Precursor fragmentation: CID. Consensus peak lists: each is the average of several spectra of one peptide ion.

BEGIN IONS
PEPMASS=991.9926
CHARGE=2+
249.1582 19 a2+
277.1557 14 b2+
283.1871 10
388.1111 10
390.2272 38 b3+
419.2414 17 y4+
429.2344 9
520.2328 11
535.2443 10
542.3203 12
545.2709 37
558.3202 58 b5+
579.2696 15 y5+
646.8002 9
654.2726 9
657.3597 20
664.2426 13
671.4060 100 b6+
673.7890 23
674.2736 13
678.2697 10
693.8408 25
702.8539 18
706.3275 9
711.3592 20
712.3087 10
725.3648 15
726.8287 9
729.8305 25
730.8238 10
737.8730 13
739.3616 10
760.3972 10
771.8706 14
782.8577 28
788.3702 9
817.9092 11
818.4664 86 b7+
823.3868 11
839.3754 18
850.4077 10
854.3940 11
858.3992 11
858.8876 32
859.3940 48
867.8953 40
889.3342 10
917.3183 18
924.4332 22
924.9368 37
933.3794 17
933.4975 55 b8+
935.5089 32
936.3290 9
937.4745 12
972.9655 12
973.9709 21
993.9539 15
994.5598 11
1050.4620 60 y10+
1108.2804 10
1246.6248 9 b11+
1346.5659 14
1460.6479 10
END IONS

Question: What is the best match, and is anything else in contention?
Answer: YLLPALFDPDTSAC[Carbamidomethyl]STLV
Assignment confidence: 99%

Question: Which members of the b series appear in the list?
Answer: b2, b3, b5, b6, b7, b8 and b11.

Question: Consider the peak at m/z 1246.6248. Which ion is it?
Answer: At m/z 1246.6248 the ion is b11+, which denotes the first 11 residues (YLLPALFDPDT), charge 1+.